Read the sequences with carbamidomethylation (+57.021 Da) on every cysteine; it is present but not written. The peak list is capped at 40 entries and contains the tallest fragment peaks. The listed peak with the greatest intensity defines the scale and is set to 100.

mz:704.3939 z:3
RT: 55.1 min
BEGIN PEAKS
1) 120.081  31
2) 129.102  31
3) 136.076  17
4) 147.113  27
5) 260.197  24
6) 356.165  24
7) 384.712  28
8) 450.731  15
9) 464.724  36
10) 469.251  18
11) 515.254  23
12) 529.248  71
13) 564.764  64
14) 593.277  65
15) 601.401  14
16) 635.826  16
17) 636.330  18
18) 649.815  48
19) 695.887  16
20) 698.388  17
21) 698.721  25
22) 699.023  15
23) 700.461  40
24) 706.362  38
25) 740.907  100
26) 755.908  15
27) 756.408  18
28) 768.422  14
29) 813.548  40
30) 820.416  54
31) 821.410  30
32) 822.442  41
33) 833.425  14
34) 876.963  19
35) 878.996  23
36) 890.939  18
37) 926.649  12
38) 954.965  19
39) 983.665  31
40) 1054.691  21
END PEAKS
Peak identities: 147.113 y(1) | 260.197 y(2) | 601.401 y(5) | 700.461 y(6) | 813.548 y(7) | 983.665 y(9) | 1054.691 y(10) | 768.422 b(6) | 384.712 b(6)^2 | 464.724 b(7)^2 | 529.248 b(8)^2 | 564.764 b(9)^2 | 593.277 b(10)^2 | 649.815 b(11)^2 | 706.362 b(12)^2 | 755.908 b(13)^2 | 820.416 b(14)^2 | 876.963 b(15)^2 | 129.102 y(1)-H2O | 120.081 b(2)-NH3^2 | 698.388 precursor-H2O^3 | 698.721 precursor-NH3^3 | 756.408 b(13)^2 13C
First choice: VRIFHDCEAGLLVELVLK
Confidence in the match: 0.99
PTMs: only the fixed ones | Chemical formula: C96H159N25O26S | Explained intensity: 65%

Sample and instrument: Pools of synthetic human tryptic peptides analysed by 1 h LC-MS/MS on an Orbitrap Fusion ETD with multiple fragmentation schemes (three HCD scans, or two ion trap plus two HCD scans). Experimental condition: run type: standard. Tandem mass spectra were obtained by HCD. Source: synthetic peptides.